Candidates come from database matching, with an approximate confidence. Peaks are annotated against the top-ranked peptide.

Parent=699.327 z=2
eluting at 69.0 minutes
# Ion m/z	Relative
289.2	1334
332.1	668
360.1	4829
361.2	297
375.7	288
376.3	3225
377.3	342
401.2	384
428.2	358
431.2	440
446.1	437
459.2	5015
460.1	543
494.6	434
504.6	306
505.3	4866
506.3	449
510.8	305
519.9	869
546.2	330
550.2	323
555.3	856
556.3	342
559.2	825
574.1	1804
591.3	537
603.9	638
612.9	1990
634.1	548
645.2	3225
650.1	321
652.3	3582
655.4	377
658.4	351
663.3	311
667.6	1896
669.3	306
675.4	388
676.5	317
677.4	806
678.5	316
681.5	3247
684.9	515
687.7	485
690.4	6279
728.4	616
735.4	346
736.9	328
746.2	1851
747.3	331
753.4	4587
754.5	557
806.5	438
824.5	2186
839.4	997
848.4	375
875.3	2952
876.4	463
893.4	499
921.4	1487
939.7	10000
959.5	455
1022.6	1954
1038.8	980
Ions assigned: 289.2 b2+, 332.1 a3+, 360.1 b3+, 361.2 b3+ M+1, 376.3 y1+, 377.3 y1+ M+1, 431.2 a4+, 459.2 b4+, 460.1 b4+ M+1, 505.3 y2+, 506.3 y2+ M+1, 519.9 y7++, 555.3 y8++, 574.1 b5+, 612.9 y9++, 645.2 b6+, 652.3 y3+, 690.4 precursor-H2O++, 728.4 b7-H2O+, 735.4 y4-H2O+, 746.2 b7+, 747.3 b7+ M+1, 753.4 y4+, 754.5 y4+ M+1, 806.5 y5-H2O+, 824.5 y5+, 875.3 b8-H2O+, 876.4 b8-H2O+ M+1, 893.4 b8+, 921.4 y6-H2O+, 939.7 y6+, 1022.6 b9+, 1038.8 y7+
Best hit: [+42.0106]-MDAVDATM[+15.9949]EK[+229.1629]
Match confidence: 0.99
Mods: acetylation on the N-terminus, oxidation on M8 and a TMT 6/10/11-plex tag on K10
Molecular formula: C54[13C]4H97N12[15N]O22S2
Monoisotopic mass: 1396.6417 Da
Intensity explained: 80%
Bond coverage: 9 of 9
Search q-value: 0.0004
Protein: Calcyphosin (CAPS, Q13938)
Protein's organism: Homo sapiens
Measured neutral mass: 1396.639 Da
Residues whose order the peaks leave open: none

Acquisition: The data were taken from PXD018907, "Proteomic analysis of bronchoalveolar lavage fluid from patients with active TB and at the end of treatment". This sample is of Homo sapiens origin. The sample: material: bronchoalveolar lavage fluid supernatant; mixed groups: active TB pretreatment and end of treatment in one TMT set; extract: albumin and IgG depleted, C18 StageTip fractionated peptides; fraction: fraction 2. Protease: trypsin. Acquired on Orbitrap Fusion Lumos with CID. Low-resolution MS/MS; allow 0.5 m/z on fragment masses.